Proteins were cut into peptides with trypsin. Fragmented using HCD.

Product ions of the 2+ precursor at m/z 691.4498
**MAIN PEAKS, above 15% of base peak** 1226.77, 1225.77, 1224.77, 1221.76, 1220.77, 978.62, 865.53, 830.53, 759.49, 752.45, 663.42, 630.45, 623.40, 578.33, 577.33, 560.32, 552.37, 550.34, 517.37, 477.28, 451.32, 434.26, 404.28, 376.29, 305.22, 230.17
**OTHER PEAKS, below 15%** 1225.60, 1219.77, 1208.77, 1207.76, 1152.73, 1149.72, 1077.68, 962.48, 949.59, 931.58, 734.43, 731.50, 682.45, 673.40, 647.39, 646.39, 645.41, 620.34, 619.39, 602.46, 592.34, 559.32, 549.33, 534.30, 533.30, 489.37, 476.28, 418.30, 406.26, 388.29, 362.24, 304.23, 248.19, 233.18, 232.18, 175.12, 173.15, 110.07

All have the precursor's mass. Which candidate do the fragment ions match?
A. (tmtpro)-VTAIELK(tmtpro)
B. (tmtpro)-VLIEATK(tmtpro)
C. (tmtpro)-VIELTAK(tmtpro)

Answer: B

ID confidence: 0.99
Identified fragments: whole tag 305.22 | a1 376.29 | b1 404.28 | y1 451.32 | a2 489.37 | b2 517.37 | y2 552.37 | a3 602.46 | y3 623.40 | b3 630.45 | a4 731.50 | y4-H2O 734.43 | y4 752.45 | b4 759.49 | b5 830.53 | y5 865.53 | b6 931.58 | y6 978.62